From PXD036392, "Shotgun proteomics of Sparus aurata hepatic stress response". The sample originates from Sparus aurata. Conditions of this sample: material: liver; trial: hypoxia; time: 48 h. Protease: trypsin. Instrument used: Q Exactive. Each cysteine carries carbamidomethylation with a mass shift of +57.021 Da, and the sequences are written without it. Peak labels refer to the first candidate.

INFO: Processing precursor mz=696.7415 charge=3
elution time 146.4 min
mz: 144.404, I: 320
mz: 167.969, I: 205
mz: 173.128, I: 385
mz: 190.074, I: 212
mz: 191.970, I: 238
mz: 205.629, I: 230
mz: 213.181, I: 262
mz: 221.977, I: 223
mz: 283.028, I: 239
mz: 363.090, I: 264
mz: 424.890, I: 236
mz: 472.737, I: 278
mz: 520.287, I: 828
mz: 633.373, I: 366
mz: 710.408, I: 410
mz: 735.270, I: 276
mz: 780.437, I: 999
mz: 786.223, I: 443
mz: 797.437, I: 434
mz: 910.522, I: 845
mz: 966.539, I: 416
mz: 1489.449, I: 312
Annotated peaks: {"520.287": "y4", "633.373": "y5 +I", "780.437": "y6 +F", "966.539": "y8 +SV", "797.437": "b7", "910.522": "b8 +I", "173.128": "a2"}
Match: TVLKPEEIIVSVFIPFTR (confidence 90%)
Molecular formula: C100H162N22O26
Matched intensity: 51%
Backbone bonds with an ion: 6 of 17
Precursor neutral mass: 2087.203 Da